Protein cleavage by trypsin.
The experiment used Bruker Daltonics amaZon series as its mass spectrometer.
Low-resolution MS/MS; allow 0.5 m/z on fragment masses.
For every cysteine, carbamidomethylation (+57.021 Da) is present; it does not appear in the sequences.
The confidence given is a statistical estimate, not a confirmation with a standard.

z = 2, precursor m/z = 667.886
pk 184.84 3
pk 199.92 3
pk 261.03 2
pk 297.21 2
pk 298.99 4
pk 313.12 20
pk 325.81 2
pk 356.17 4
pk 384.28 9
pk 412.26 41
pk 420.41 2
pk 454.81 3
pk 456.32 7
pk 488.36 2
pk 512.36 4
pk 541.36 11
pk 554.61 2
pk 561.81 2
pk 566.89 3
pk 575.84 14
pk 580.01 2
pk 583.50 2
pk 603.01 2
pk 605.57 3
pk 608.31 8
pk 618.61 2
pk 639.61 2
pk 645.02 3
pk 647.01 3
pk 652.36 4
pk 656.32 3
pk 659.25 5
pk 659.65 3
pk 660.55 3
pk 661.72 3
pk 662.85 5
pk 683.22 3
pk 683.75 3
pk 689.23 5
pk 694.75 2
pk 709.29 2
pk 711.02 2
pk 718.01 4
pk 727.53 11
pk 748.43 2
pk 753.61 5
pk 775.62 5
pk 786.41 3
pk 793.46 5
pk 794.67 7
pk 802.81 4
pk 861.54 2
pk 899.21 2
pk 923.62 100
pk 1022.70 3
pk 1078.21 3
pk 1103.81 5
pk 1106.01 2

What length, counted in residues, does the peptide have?
Number of residues: 13.

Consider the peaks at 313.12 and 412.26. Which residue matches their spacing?
Taking the difference yields 99.14, in agreement with valine (V), residue mass 99.07.

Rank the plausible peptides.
{"IAQVPVGEPVLGR": 0.99}

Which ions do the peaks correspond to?
y9 923.62
b4 412.26
b3 313.12
y11++ 575.84
y5 541.36
y7 727.53
a4 384.28
b6 608.31
b8 794.67
b11 1103.81
y6-H2O 652.36
y10 1022.70

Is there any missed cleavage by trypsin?
Missed cleavages: none.

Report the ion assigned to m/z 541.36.
The ion y5 gives the peak at m/z 541.36; it corresponds to the last 5 residues (PVLGR), charge 1+.

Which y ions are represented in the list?
y5, y7, y9, y10 and y11.